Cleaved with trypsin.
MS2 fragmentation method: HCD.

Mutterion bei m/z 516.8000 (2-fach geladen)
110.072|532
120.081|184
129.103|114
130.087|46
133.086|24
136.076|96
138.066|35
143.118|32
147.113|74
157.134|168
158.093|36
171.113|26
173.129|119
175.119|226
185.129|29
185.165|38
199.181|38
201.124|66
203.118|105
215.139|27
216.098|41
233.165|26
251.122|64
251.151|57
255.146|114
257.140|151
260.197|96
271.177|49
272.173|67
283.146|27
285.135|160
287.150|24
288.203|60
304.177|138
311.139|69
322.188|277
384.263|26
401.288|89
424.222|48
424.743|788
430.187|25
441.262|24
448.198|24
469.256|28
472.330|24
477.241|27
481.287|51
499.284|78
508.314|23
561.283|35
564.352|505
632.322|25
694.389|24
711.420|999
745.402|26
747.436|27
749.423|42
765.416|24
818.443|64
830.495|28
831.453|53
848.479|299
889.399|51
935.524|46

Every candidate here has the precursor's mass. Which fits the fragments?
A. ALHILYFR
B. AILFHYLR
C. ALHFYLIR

Answer: C, ALHFYLIR. Ion types: b and y; matched: 7 for A, 7 for B and 13 for C.

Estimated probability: 0.99
Fragment annotation: 110.072: Imm-H; 120.081: Imm-F; 136.076: Imm-Y; 157.134: a2; 158.093: y1-NH3; 175.119: y1; 185.129: b2; 251.151: int. LH; 257.140: int. HF-CO; 271.177: y2-NH3; 283.146: int. FY-CO; 285.135: int. HF; 288.203: y2; 304.177: b3-H2O; 311.139: int. FY; 322.188: b3; 384.263: y3-NH3; 401.288: y3; 424.222: int. FYL; 424.743: y6^2; 441.262: a4; 448.198: int. HFY; 469.256: b4; 481.287: y7^2; 561.283: int. LHFY; 564.352: y4; 632.322: b5; 694.389: y5-NH3; 711.420: y5; 745.402: b6; 831.453: y6-NH3; 848.479: y6